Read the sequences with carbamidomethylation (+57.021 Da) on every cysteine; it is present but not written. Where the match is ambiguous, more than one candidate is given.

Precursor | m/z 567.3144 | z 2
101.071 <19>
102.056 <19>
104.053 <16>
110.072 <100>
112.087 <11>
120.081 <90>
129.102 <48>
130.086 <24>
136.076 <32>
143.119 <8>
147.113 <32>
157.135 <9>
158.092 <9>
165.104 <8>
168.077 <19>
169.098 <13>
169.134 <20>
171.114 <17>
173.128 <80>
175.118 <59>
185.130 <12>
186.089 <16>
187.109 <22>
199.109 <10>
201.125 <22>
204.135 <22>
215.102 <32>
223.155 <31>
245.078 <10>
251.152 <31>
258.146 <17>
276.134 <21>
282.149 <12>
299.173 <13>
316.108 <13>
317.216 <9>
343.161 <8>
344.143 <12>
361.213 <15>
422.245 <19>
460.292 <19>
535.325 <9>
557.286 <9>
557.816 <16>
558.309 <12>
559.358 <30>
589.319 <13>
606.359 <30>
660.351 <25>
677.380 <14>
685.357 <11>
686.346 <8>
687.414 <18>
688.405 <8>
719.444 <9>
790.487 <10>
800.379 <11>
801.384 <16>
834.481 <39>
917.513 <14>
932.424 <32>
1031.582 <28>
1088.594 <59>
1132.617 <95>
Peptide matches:
- VDEAIALFQK, 0.99
Modifications: none
Precursor mass error: +1.3 ppm
Matched intensity: 27%
Bonds covered: 7 of 9
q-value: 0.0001
Measured neutral mass: 1132.614 Da
Order not fixed by the main ion series: V1-D2, F8-Q9
Ion assignments:
  101.071 Imm-Q
  102.056 Imm-E
  120.081 Imm-F
  129.102 y1-H2O
  130.086 y1-NH3
  147.113 y1
  187.109 a2
  215.102 b2
  258.146 y2-NH3
  344.143 b3
  422.245 y3
  535.325 y4
  558.309 prec-H2O++
  606.359 y5
  719.444 y6
  790.487 y7

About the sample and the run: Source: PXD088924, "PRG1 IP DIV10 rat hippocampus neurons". The sample analysed here came from Rattus norvegicus. Proteolysis: trypsin. Instrument = Q Exactive HF-X. Multiply charged fragments may be listed at their singly charged m/z, since the data were charge-deconvoluted.